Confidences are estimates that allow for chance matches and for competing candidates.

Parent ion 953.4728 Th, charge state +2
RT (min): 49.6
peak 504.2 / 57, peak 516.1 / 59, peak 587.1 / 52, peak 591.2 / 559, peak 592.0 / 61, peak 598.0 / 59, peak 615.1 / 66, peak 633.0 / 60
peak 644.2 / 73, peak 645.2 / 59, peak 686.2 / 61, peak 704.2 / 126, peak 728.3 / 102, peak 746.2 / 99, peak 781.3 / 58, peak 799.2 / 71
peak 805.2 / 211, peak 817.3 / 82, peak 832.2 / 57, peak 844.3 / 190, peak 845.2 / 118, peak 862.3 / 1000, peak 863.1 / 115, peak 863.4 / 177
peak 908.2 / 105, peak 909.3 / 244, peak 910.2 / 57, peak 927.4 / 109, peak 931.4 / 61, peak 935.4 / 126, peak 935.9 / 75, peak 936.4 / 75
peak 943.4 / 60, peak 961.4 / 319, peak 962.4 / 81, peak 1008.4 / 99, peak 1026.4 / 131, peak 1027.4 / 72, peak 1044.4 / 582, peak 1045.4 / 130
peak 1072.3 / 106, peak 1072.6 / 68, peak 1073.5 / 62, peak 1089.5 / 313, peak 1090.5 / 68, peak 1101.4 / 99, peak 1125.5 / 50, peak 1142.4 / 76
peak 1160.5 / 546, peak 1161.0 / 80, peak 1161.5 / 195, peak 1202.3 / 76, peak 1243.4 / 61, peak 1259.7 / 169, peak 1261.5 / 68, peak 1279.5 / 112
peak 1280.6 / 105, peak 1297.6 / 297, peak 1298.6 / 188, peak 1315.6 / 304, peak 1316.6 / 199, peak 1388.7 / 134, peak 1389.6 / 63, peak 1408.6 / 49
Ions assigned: y9+ (862.3), b10+ (1044.4), y6+ (591.2), y12+ (1160.5), y10+ (961.4), y11+ (1089.5), b13+ (1315.6), b13-H2O+ (1297.6), y8+ (805.2), b13+ isotope (1316.6), y9-H2O+ or y17-H2O++ (844.3), y13+ (1259.7), y14+ (1388.7), b10-H2O+ (1026.4), b10+ isotope (1045.4), y7+ (704.2), b9-H2O+ (927.4), y11-NH3+ (1072.3), b7-H2O+ (728.3), b11+ (1101.4), b7+ (746.2), b8+ (817.3), y10+ isotope (962.4), y12-H2O+ (1142.4), b12+ (1202.3), b8-H2O+ (799.2), y11+ isotope (1090.5), y14+ isotope (1389.6), y10-H2O+ (943.4), y5+ (504.2)
Suggested sequence: ISTSEEVAQVGTISANGDK - 99%
Modified residues: none
Formula: C78H132N22O33
Mass error: -0.9 ppm
Intensity explained: 68%
Bond coverage: 10 of 18
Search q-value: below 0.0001
Stretches of unproven order: I1-E5, A15-K19

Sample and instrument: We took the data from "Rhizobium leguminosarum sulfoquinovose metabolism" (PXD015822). Sample organism: Rhizobium cf. leguminosarum. The sample: material: whole cell lysate; treatment: sulfoquinovose. Cleaved with trypsin. Acquisition: CID on LTQ Orbitrap Elite. The fragment scans are low resolution (about ±0.5 m/z).